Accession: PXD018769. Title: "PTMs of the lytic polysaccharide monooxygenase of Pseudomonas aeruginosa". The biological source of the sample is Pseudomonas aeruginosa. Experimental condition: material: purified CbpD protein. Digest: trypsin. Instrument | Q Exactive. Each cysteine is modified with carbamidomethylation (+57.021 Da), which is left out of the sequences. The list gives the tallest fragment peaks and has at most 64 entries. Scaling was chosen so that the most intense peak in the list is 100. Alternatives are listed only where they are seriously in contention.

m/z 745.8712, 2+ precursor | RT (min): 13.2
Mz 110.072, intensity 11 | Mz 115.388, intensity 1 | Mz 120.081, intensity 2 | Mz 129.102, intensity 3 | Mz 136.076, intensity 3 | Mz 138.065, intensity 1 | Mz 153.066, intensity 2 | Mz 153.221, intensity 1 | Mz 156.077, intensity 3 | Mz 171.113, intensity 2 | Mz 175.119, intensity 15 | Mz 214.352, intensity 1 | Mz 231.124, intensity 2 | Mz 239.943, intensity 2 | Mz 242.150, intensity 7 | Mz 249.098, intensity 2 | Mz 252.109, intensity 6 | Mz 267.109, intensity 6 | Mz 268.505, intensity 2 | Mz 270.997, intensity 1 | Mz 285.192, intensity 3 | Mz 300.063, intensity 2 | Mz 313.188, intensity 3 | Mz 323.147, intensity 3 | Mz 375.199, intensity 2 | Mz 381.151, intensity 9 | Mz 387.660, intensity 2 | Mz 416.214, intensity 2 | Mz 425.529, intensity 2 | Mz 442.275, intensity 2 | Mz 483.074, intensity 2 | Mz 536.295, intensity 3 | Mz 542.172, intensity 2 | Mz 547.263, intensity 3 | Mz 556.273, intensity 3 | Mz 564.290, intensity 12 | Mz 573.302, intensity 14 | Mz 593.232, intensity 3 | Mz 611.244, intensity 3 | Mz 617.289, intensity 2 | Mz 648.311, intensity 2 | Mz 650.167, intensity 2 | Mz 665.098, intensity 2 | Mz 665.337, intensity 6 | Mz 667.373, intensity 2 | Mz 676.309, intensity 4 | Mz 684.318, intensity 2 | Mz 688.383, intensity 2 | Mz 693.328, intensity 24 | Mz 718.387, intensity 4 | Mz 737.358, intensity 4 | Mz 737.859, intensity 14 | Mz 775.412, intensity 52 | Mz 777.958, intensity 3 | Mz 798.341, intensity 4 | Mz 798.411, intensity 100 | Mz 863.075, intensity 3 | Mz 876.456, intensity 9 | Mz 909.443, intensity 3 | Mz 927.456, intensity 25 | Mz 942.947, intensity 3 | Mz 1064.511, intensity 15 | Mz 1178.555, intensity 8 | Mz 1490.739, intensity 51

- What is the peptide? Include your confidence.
  AGLANHEPQPTAER (0.99)

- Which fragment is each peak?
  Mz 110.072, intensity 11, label imm(H) | Mz 115.388, intensity 1, label n/a | Mz 120.081, intensity 2, label n/a | Mz 129.102, intensity 3, label n/a | Mz 136.076, intensity 3, label n/a | Mz 138.065, intensity 1, label n/a | Mz 153.066, intensity 2, label n/a | Mz 153.221, intensity 1, label n/a | Mz 156.077, intensity 3, label n/a | Mz 171.113, intensity 2, label int(GL) | Mz 175.119, intensity 15, label y1 | Mz 214.352, intensity 1, label n/a | Mz 231.124, intensity 2, label n/a | Mz 239.943, intensity 2, label n/a | Mz 242.150, intensity 7, label b3 | Mz 249.098, intensity 2, label int(HE-H2O) | Mz 252.109, intensity 6, label int(NH) | Mz 267.109, intensity 6, label int(HE) | Mz 268.505, intensity 2, label n/a | Mz 270.997, intensity 1, label n/a | Mz 285.192, intensity 3, label a4 | Mz 300.063, intensity 2, label n/a | Mz 313.188, intensity 3, label b4 | Mz 323.147, intensity 3, label int(ANH) | Mz 375.199, intensity 2, label y3 | Mz 381.151, intensity 9, label int(NHE) | Mz 387.660, intensity 2, label n/a | Mz 416.214, intensity 2, label n/a | Mz 425.529, intensity 2, label n/a | Mz 442.275, intensity 2, label n/a | Mz 483.074, intensity 2, label n/a | Mz 536.295, intensity 3, label a6 | Mz 542.172, intensity 2, label n/a | Mz 547.263, intensity 3, label b6-NH3 | Mz 556.273, intensity 3, label y5-NH3 | Mz 564.290, intensity 12, label b6 | Mz 573.302, intensity 14, label y5 | Mz 593.232, intensity 3, label n/a | Mz 611.244, intensity 3, label n/a | Mz 617.289, intensity 2, label n/a | Mz 648.311, intensity 2, label n/a | Mz 650.167, intensity 2, label n/a | Mz 665.098, intensity 2, label n/a | Mz 665.337, intensity 6, label a7 | Mz 667.373, intensity 2, label n/a | Mz 676.309, intensity 4, label b7-NH3 | Mz 684.318, intensity 2, label n/a | Mz 688.383, intensity 2, label n/a | Mz 693.328, intensity 24, label b7 | Mz 718.387, intensity 4, label n/a | Mz 737.358, intensity 4, label prec-NH3^2+ | Mz 737.859, intensity 14, label n/a | Mz 775.412, intensity 52, label n/a | Mz 777.958, intensity 3, label n/a | Mz 798.341, intensity 4, label n/a | Mz 798.411, intensity 100, label y7 | Mz 863.075, intensity 3, label n/a | Mz 876.456, intensity 9, label n/a | Mz 909.443, intensity 3, label y8-H2O | Mz 927.456, intensity 25, label y8 | Mz 942.947, intensity 3, label n/a | Mz 1064.511, intensity 15, label y9 | Mz 1178.555, intensity 8, label y10 | Mz 1490.739, intensity 51, label prec

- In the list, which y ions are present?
  y1, y3, y5, y7, y8, y9 and y10.

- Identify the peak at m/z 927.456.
  The annotation at m/z 927.456 is y8, which stands for the last 8 residues (EPQPTAER), charge 1+.

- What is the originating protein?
  Cyanophycin synthetase (cphA, A0A0D6GP69), residues 558 to 571 (other genes whose proteins hold it: 3).

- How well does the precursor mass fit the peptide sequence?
  Theoretical m/z 745.8710; mass error +0.3 ppm.